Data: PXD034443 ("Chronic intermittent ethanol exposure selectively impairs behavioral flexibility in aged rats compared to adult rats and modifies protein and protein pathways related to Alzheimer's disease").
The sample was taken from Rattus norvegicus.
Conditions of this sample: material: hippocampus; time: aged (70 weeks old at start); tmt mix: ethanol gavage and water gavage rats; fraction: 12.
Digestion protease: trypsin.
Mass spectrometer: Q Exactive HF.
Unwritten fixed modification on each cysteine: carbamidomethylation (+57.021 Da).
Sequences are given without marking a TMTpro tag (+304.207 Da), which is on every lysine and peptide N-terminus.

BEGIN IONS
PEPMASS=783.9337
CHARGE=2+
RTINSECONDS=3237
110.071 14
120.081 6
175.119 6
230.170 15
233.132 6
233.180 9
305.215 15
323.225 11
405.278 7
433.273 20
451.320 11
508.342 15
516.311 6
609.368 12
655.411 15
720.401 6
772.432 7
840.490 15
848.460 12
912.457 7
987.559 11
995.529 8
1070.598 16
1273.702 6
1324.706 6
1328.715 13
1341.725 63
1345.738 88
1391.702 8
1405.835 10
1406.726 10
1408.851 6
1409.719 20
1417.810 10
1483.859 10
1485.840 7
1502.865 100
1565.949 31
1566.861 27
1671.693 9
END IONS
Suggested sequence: QM(+15.99)FGQFGK
Probability correct: 99%
Molecular formula: C59[13C]14H113N13[15N]4O18S; Monoisotopic mass: 1565.8521 Da; Intensity explained: 29%; Bond coverage: 6 of 7; Precursor neutral mass: 1565.853 Da
Ions assigned: 120.081 is immonium F, 305.215 is tag ion, 405.278 is a1+, 433.273 is b1+, 451.320 is y1+, 508.342 is y2+, 516.311 is b2-CH4SO+, 655.411 is y3+, 720.401 is b4-CH4SO+, 840.490 is y5+, 848.460 is b5-CH4SO+, 912.457 is b5+, 987.559 is y6+, 995.529 is b6-CH4SO+, 1070.598 is y7-CH4SO+, 1566.861 is prec+